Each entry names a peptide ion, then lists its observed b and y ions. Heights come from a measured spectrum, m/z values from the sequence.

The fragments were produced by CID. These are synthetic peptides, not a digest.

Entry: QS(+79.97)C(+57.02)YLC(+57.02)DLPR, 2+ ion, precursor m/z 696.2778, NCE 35
(272.172, 790) <y2>
(296.064, 30) <b2>
(330.660, 10) <y5^2>
(385.256, 430) <y3>
(456.095, 20) <b3>
(468.734, 30) <y7^2>
(500.283, 430) <y4>
(548.749, 50) <y8^2>
(619.158, 70) <b4>
(632.249, 80) <y9^2>
(660.313, 1000) <y5>
(732.242, 40) <b5>
(773.397, 350) <y6>
(892.273, 410) <b6>
(936.461, 120) <y7>
(1007.300, 70) <b7>
(1096.491, 50) <y8>
(1120.384, 30) <b8>
(1217.437, 10) <b9>
(1263.490, 10) <y9>

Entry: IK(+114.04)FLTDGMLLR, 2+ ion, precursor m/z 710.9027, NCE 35
(288.203, 40) <y2>
(356.229, 180) <b2>
(401.287, 90) <y3>
(503.298, 240) <b3>
(532.328, 50) <y4>
(533.292, 10) <y9^2>
(589.349, 280) <y5>
(616.382, 150) <b4>
(654.361, 370) <y10^2>
(704.376, 100) <y6>
(717.429, 20) <b5>
(805.424, 330) <y7>
(832.456, 110) <b6>
(889.478, 10) <b7>
(918.508, 330) <y8>
(1020.518, 60) <b8>
(1065.576, 1000) <y9>
(1133.602, 50) <b9>
(1246.686, 60) <b10>

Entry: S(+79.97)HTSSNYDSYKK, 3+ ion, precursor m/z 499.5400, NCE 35
(147.113, 40) <y1>
(247.076, 10) <b4^2>
(263.155, 400) <y4^2>
(275.208, 40) <y2>
(290.592, 20) <b5^2>
(305.065, 130) <b2>
(320.669, 200) <y5^2>
(347.613, 20) <b6^2>
(402.200, 490) <y6^2>
(406.112, 120) <b3>
(429.145, 210) <b7^2>
(438.271, 220) <y3>
(459.222, 120) <y7^2>
(486.658, 120) <b8^2>
(493.144, 60) <b4>
(502.738, 20) <y8^2>
(525.303, 560) <y4>
(530.174, 50) <b9^2>
(546.254, 180) <y9^2>
(580.176, 90) <b5>
(596.778, 920) <y10^2>
(611.706, 20) <b10^2>
(640.330, 1000) <y5>
(665.307, 30) <y11^2>
(675.754, 40) <b11^2>
(694.219, 350) <b6>
(803.393, 210) <y6>
(857.283, 50) <b7>
(917.436, 10) <y7>
(972.310, 40) <b8>
(1222.405, 20) <b10>

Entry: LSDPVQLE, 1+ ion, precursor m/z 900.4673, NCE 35
(389.203, 50) <y3>
(512.271, 60) <b5>
(585.324, 350) <y5>
(640.330, 400) <b6>
(700.351, 130) <y6>
(753.414, 1000) <b7>

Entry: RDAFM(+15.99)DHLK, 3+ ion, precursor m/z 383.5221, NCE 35
(130.602, 111) <y2^2>
(147.113, 222) <y1>
(199.132, 222) <y3^2>
(260.197, 222) <y2>
(272.135, 222) <b2>
(319.142, 222) <b5^2>
(330.163, 333) <y5^2>
(343.172, 1000) <b3>
(397.256, 167) <y3>
(403.697, 111) <y6^2>
(439.215, 278) <y7^2>
(445.185, 889) <b7^2>
(490.241, 1000) <b4>
(501.727, 333) <b8^2>
(512.283, 722) <y4>
(659.318, 389) <y5>
(752.303, 167) <b6>

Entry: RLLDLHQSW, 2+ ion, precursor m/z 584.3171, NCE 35
(205.097, 80) <y1>
(292.129, 100) <y2>
(374.727, 170) <b6^2>
(383.277, 290) <b3>
(420.188, 100) <y3>
(438.756, 980) <b7^2>
(482.272, 950) <b8^2>
(498.303, 1000) <b4>
(557.247, 110) <y4>
(611.388, 280) <b5>
(670.331, 350) <y5>
(748.446, 700) <b6>
(785.358, 30) <y6>
(876.505, 190) <b7>
(963.537, 20) <b8>